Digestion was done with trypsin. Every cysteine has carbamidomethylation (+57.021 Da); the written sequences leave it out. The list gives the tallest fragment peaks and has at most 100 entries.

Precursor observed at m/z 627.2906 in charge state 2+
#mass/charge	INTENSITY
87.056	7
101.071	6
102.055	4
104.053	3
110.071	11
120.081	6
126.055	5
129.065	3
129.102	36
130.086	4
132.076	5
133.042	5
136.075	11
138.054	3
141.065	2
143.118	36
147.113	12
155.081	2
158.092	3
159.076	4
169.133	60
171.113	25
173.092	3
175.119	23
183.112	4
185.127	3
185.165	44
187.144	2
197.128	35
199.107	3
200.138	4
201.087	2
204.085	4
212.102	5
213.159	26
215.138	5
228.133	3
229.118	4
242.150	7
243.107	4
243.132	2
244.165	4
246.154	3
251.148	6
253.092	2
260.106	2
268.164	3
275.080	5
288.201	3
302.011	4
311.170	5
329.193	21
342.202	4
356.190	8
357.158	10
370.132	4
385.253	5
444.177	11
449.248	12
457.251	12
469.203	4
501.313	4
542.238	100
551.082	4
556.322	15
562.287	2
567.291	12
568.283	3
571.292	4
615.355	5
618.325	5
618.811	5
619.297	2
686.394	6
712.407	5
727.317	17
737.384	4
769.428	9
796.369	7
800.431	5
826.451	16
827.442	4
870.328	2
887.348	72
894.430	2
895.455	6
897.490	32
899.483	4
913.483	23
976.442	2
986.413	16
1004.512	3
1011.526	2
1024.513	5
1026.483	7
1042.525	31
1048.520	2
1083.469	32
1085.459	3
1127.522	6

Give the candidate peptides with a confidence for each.
AVPVCCGTAYR (almost certain)

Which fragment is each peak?
133.042 [immonium C(cam)]; 136.075 [immonium Y]; 143.118 [a2]; 158.092 [y1-NH3]; 171.113 [b2]; 175.119 [y1]; 268.164 [b3]; 357.158 [internal-PVC]; 444.177 [y7++]; 542.238 [y9++]; 567.291 [y5]; 727.317 [y6]; 870.328 [y7-NH3]; 887.348 [y7]; 986.413 [y8]; 1083.469 [y9]

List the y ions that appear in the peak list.
y1, y5, y6, y7, y8 and y9.

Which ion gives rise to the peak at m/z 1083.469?
Peak m/z 1083.469 -> y9: the last 9 residues (PVCCGTAYR), charge 1+.